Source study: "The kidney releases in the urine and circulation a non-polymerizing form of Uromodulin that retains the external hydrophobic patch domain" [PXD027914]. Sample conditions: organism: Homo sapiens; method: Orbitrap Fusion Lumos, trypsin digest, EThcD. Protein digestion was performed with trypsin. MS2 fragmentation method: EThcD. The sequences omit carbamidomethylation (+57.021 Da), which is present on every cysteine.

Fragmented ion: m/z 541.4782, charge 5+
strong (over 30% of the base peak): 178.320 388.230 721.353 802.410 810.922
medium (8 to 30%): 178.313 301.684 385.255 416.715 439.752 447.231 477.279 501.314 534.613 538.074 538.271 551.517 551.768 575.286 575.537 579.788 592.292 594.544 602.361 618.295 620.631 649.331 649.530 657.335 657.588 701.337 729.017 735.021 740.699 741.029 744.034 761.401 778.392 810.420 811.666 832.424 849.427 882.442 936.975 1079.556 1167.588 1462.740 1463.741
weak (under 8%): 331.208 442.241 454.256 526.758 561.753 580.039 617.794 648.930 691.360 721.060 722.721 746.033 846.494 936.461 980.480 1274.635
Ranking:
* MRIGHGYDVHRFAEGDFITLGGVR	0.90
PTMs: none; Calculated monoisotopic mass: 2702.3500 Da; Matched intensity: 31%; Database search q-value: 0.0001; Neutral mass: 2702.355 Da; Residues whose order the peaks leave open: M1-G4, H5-Y7, D8-H10, F12-D16, F17-I18, G22-V23
Annotated peaks:
y6^2+ 301.684
y3 331.208
y4 388.230
c7^2+ 416.715
c11^3+ 447.231
y5 501.314
precursor-NH3^5+ 538.074
precursor-NH3^5+ isotope 538.271
c10^2+ 592.292
y6 602.361
y13^2+ 691.360
b18^3+ 701.337
b19^3+ 735.021
c19^3+ 740.699
c19^3+ isotope 741.029
z20^3+ 744.034
z14^2+ 761.401
c20^3+ 778.392
c7 832.424
z8 846.494
c23^3+ 849.427
z17^2+ 936.975